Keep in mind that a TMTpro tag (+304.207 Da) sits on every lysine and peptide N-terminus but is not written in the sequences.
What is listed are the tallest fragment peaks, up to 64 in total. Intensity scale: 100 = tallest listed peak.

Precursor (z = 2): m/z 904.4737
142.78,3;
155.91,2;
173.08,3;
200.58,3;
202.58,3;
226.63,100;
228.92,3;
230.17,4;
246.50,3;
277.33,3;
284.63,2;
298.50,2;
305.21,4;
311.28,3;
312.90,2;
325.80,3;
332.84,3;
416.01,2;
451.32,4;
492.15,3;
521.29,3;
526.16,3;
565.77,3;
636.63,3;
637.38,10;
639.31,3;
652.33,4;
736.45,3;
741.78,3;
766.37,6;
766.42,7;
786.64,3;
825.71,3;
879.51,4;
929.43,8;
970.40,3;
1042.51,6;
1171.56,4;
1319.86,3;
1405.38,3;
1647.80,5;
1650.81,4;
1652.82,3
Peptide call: SEMNYIEGEK
Est. probability: 0.99
Also possible: none
Monoisotopic mass: 1806.9319 Da | Precursor mass error: +0.5 ppm | Intensity explained: 24% | Backbone bonds with an ion: 7 of 9 | Source protein: Sorbin and SH3 domain-containing protein 1 (Sorbs1, Q62417) | Location: 270-279 | Organism: Mus musculus | Measured neutral mass: 1806.933 Da
Peak labels:
  305.21 intact tag
  451.32 y1
  521.29 b2
  637.38 y3
  652.33 b3
  766.37 b4
  766.42 y4
  879.51 y5
  929.43 b5
  1042.51 b6
  1171.56 b7

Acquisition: The sample is from Mus musculus. Experimental condition: material: tibialis anterior muscle; fraction: 54. The digest was prepared with trypsin. Acquired on Orbitrap Exploris 480 with HCD.